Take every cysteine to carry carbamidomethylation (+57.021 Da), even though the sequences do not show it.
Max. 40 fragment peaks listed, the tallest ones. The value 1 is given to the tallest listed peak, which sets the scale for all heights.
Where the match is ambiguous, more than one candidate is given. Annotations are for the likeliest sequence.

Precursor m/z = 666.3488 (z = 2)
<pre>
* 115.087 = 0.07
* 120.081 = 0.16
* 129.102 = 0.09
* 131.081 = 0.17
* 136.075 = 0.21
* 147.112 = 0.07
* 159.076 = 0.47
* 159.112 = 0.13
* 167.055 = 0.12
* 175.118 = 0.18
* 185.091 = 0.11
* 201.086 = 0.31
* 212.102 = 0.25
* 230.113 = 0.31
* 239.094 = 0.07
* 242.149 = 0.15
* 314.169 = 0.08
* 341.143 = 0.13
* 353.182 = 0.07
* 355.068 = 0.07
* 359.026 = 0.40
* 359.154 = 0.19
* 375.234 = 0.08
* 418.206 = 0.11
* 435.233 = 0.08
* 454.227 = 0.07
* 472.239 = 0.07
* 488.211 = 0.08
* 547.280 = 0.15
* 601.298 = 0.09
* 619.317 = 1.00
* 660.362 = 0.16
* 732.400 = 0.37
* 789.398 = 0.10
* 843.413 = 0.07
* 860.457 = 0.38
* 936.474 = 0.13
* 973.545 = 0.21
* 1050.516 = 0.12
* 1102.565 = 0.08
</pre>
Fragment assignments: 131.08 a2, 136.08 imm. Y, 159.08 b2, 175.12 y1, 185.09 int. PS, 201.09 int. AE, 212.10 b3-H2O, 230.11 b3, 242.15 int. LQ, 314.17 int. AEL, 341.14 b4-H2O, 359.15 b4, 418.21 y3-NH3, 435.23 y3, 454.23 b5-H2O, 472.24 b5, 619.32 y5, 732.40 y6, 860.46 y7, 973.55 y8
Sequence: SAAELQLPSPYR (99%)
PTMs: none; Elemental formula: C59H94N16O19; Precursor mass error: -3.8 ppm; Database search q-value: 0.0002; Observed mass: 1330.683 Da; Order not fixed by the main ion series: S1-A2, P8-S9, P10-Y11

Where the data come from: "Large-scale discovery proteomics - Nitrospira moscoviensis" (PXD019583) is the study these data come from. The sample was prepared from Nitrospira moscoviensis. Peptides were generated by digestion with trypsin. MS used: Q Exactive.